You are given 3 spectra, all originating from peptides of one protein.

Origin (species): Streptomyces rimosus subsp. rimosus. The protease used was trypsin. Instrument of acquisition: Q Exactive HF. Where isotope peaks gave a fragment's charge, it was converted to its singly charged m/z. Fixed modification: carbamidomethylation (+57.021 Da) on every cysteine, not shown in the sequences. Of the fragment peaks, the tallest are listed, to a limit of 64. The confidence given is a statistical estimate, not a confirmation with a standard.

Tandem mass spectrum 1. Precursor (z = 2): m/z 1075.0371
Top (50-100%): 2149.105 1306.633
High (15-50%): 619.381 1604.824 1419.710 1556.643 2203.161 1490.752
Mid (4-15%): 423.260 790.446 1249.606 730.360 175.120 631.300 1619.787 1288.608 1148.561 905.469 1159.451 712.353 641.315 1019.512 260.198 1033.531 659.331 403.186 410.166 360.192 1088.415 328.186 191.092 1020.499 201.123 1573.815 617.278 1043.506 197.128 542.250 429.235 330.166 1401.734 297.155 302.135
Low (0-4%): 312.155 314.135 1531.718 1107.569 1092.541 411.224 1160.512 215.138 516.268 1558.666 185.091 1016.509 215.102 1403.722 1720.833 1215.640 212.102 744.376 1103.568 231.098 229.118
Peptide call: VDITTEALGTDQDGNPVYLK
Assignment confidence: 99%
Runners-up: none
Assignments: 197.128 is int. PV | 201.123 is int. DI-CO | 212.102 is int. NP | 215.102 is b2 | 215.138 is int. IT | 229.118 is int. DI | 231.098 is int. TE | 260.198 is y2 | 302.135 is int. TEA | 312.155 is int. DIT-H2O | 328.186 is b3 | 330.166 is int. DIT | 360.192 is int. PVY | 411.224 is b4-H2O | 423.260 is y3 | 429.235 is b4 | 619.381 is y5 | 641.315 is b6-H2O | 659.331 is b6 | 712.353 is b7-H2O | 730.360 is b7 | 790.446 is y7 | 905.469 is y8 | 1016.509 is y9-NH3 | 1033.531 is y9 | 1148.561 is y10 | 1249.606 is y11 | 1288.608 is y12-H2O | 1306.633 is y12 | 1419.710 is y13 | 1490.752 is y14 | 1619.787 is y15 | 1720.833 is y16

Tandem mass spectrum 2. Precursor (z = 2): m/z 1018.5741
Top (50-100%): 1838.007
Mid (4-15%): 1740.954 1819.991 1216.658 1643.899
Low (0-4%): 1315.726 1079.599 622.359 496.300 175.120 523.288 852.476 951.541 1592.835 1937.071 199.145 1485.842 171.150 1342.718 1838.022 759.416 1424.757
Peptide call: VVPPGTGIVHQVNIEHLAR
Assignment confidence: 99%
Runners-up: none
Assignments: 171.150 is a2 | 175.120 is y1 | 199.145 is b2 | 496.300 is y4 | 523.288 is int. PPGTGI | 852.476 is y7 | 951.541 is y8 | 1079.599 is y9 | 1216.658 is y10 | 1315.726 is y11 | 1485.842 is y13 | 1643.899 is y15 | 1740.954 is y16 | 1819.991 is y17-H2O | 1838.007 is y17 | 1937.071 is y18

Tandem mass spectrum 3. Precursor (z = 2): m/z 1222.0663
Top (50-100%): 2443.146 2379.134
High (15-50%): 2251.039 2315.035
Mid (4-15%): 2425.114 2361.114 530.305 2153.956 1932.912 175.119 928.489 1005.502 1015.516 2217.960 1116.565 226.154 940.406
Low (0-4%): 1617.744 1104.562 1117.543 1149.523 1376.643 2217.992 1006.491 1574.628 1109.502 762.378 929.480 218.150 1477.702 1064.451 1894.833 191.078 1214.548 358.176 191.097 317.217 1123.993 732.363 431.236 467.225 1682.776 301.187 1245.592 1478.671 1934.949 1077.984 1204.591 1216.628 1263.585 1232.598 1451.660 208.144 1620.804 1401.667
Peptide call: KPPYFEGM[Oxidation]TMETSPVSDVQGAR
Assignment confidence: 98%
Runners-up: none
Assignments: 175.119 is y1 | 208.144 is b2-H2O | 226.154 is b2 | 358.176 is int. PPY | 431.236 is y4 | 530.305 is y5 | 732.363 is y7 | 762.378 is b6 | 928.489 is y9 | 1015.516 is y10 | 1109.502 is y20++ | 1116.565 is y11 | 1149.523 is y21-NH3++ | 1245.592 is y12 | 1376.643 is y13 | 1451.660 is b13-CH4SO | 1477.702 is y14 | 2217.992 is y20 | 2251.039 is b21-H2O | 2315.035 is y21

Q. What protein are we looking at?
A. Aconitate hydratase (acnA, A0ABY3YWV9).

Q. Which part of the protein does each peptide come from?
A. VVPPGTGIVHQVNIEHLAR (167-185), VDITTEALGTDQDGNPVYLK (578-597), KPPYFEGMTMETSPVSDVQGAR (655-676).

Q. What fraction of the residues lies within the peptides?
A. 61 of 905 residues (7%).